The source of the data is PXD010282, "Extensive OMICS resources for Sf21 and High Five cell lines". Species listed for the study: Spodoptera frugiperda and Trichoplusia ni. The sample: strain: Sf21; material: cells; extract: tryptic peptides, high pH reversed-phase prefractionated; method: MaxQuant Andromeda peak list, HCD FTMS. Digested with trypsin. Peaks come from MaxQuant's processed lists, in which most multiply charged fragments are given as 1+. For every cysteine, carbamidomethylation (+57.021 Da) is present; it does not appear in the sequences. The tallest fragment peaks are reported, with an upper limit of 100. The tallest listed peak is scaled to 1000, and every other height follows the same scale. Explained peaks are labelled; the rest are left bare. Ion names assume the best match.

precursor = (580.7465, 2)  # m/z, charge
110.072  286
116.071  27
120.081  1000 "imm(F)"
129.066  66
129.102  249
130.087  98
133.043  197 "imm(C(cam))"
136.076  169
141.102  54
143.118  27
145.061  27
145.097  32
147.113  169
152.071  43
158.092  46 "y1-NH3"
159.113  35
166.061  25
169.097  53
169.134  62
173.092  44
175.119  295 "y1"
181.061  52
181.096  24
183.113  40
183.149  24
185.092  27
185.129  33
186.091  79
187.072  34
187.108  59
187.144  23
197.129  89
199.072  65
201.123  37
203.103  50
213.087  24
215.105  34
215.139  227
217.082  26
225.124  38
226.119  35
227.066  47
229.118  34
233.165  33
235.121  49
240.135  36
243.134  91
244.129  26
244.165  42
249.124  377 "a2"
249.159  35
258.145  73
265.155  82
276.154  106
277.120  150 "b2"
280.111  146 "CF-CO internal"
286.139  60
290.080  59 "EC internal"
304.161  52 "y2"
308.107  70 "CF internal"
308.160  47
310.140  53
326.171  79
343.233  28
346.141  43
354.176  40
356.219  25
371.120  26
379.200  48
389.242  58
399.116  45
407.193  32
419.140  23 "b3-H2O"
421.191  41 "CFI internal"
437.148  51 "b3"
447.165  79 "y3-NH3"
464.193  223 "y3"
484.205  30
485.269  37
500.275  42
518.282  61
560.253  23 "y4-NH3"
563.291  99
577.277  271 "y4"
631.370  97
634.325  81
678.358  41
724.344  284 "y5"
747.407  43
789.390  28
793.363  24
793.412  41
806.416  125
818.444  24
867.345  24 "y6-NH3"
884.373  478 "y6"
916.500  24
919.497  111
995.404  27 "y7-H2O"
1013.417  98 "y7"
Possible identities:
- FECFICER 0.99
Elemental formula: C50H73N13O15S2
Calculated monoisotopic mass: 1159.4791 Da
Precursor error: -0.5 ppm
Bonds covered: 7 of 7
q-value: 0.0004
Stretches of unproven order: none